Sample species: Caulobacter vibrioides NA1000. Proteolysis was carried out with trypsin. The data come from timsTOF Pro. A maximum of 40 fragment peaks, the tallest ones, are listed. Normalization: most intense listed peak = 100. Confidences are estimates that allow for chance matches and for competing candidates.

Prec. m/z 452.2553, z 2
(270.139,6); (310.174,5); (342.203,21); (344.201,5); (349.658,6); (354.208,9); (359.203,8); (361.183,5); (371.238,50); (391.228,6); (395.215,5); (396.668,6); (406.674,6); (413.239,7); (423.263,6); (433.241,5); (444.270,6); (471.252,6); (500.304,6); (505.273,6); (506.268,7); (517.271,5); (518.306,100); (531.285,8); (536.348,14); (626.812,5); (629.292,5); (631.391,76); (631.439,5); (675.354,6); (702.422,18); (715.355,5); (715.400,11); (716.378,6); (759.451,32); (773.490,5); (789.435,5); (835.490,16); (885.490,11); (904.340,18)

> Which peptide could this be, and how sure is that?
GSGALFPVR
Reliability: 0.99
Competing matches: none found

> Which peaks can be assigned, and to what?
371.24 y3
518.31 y4
631.39 y5
702.42 y6
759.45 y7
354.21 y3-17